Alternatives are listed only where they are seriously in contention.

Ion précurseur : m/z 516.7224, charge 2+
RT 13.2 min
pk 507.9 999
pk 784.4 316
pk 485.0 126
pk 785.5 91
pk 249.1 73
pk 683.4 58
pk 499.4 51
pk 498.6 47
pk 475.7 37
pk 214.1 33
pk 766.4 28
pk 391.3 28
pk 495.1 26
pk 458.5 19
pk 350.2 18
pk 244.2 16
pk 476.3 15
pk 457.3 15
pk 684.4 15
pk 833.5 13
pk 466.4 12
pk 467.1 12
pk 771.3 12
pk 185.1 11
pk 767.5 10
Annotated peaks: {"y2": 244.2, "y3": 391.3, "y5": 683.4, "y6": 784.4, "b2": 249.1, "b3": 350.2, "y6-H2O": 766.4, "b4-H2O": 495.1, "b6-H2O": 771.3, "p-H2O++": 507.9, "y5 isotope": 684.4, "y6-H2O isotope": 767.5, "y6 isotope": 785.5}
Interpretation: TM(ox)TYEM(ox)PK
How sure: very strong
Lower-ranked matches: none in contention
Mods: oxidation on M2 and oxidation on M6
Chemical formula: C43H69N9O16S2
Backbone bonds with an ion: 4 of 7

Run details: Source organism: Bacteroides thetaiotaomicron. Sample details: strain: 3731. Proteins were proteolysed with trypsin. These are CID spectra acquired on LTQ Orbitrap Classic. Fragment tolerance: 0.5 m/z.